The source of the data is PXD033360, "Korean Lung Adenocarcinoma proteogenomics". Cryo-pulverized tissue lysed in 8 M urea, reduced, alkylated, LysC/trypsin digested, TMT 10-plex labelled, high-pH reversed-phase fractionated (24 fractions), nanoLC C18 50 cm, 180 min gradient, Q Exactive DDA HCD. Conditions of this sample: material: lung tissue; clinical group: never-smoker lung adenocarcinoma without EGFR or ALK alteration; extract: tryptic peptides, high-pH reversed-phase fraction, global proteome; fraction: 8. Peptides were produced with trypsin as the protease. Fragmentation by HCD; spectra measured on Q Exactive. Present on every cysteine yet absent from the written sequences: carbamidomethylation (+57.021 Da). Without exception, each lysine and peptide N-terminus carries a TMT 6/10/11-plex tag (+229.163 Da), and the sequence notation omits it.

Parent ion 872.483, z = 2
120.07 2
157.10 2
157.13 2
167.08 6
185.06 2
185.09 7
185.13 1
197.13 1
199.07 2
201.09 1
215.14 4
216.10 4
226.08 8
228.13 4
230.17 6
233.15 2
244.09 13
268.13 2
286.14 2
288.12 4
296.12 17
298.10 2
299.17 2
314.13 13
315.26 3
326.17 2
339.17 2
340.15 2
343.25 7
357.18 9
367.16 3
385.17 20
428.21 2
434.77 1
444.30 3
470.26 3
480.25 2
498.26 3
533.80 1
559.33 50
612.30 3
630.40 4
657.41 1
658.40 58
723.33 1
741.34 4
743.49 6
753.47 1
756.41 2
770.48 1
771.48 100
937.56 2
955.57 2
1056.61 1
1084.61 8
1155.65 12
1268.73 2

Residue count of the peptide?
It contains 14 residues.

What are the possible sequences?
ITDVIPSEAINELT
How sure: near certain, 99%

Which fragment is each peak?
mz,ion
771.48,b5
658.40,b4
559.33,b3
385.17,int. PSEA
296.12,int. PSE-18
244.09,int. NE
314.13,int. PSE
1155.65,b9
357.18,int. INE
226.08,int. NE-18
1084.61,b8
343.25,b1
185.09,int. PS
167.08,int. PS-18
230.17,whole tag
743.49,a5
215.14,y2-18
288.12,int. SEA
228.13,int. IN
216.10,int. NE-28
630.40,a4
444.30,b2
315.26,a1
498.26,int. PSEAI
612.30,int. PSEAIN
470.26,int. INEL
157.13,int. AI-28
955.57,b7
428.21,int. EAIN
299.17,int. AIN
1268.73,b10
937.56,b7-18
339.17,int. INE-18
233.15,y2
157.10,int. PS-28
120.07,y1
185.13,int. AI
1056.61,a8
201.09,int. EA
753.47,b5-18